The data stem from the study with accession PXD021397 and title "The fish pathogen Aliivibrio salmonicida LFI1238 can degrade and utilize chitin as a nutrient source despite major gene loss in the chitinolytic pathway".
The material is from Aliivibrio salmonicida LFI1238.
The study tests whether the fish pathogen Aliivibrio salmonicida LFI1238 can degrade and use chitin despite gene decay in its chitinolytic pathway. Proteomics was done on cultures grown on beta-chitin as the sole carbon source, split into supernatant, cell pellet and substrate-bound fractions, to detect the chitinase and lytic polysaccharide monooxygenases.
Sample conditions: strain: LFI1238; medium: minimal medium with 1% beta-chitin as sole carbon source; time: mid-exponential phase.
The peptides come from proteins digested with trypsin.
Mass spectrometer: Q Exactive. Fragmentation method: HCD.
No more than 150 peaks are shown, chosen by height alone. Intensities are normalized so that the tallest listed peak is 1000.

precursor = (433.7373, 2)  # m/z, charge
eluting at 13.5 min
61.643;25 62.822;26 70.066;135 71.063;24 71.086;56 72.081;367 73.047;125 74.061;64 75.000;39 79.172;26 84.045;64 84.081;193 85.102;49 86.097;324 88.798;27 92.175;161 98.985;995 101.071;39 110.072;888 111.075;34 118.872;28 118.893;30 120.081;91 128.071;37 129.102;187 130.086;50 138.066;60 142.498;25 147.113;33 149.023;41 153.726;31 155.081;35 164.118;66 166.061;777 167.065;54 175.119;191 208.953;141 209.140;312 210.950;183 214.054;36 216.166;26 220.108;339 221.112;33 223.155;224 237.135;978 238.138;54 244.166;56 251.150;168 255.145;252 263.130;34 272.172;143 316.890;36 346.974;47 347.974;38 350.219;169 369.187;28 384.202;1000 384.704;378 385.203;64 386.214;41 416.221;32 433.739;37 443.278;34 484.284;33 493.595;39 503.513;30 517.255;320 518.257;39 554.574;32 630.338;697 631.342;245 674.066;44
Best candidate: VHLMNPR
ID confidence: very high, 99%
Mods: none
Monoisotopic mass: 865.4592 Da
Cleavages seen: 6 of 6
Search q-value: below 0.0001
Measured neutral mass: 865.460 Da
Order taken from the database: none
Assigned peaks:
  70.066 immonium P
  72.081 immonium V
  86.097 immonium L/I
  110.072 immonium H
  111.075 immonium H M+1
  175.119 y1
  209.140 a2
  223.155 internal HL-CO
  237.135 b2
  238.138 b2 M+1
  251.150 internal HL
  255.145 y2-NH3
  272.172 y2
  350.219 b3
  369.187 y3-NH3
  384.202 y6++
  384.704 y6++ M+1
  385.203 y6++ M+2
  386.214 y3
  433.739 prec++
  517.255 y4
  518.257 y4 M+1
  630.338 y5
  631.342 y5 M+1